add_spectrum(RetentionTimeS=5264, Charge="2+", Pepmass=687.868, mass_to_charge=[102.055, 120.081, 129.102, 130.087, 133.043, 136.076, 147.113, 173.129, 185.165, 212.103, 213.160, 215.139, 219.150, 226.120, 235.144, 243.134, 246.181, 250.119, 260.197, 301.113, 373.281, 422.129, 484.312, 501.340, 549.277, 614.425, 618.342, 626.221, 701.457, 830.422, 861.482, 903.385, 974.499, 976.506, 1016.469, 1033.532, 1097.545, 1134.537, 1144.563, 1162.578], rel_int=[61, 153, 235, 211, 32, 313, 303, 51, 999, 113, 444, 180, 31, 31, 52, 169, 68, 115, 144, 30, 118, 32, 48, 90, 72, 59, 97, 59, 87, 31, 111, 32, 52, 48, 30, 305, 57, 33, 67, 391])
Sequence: VLEGDC(cam)SLQLLK
Posterior probability: 99%
PTMs: carbamidomethylation on C6; Share of listed intensity explained: 74%; Cleavages seen: 10 of 11; Protein: threonine--tRNA ligase (NEMVEDRAFT_v1g138104, A7SYN7); Protein positions: 51-62; Measured neutral mass: 1373.721 Da; Order not fixed by the main ion series: V1-L2
Fragment annotation:
  147.113 y_1+
  260.197 y_2+
  373.281 y_3+
  501.340 y_4+
  614.425 y_5+
  701.457 y_6+
  861.482 y_7+
  976.506 y_8+
  1033.532 y_9+
  1162.578 y_10+
  213.160 b_2+
  129.102 y_1-H2O+
  130.087 y_1-NH3+
  484.312 y_4-NH3+
  1144.563 y_10-H2O+
  185.165 a_2+
  215.139 internal-LE-CO
  243.134 internal-LE
  102.055 immonium E
  133.043 immonium C(cam)

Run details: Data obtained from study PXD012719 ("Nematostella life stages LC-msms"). Organism(s): Nematostella vectensis. Proteins were subjected to digestion with trypsin. Instrument = Q Exactive; fragmentation = HCD.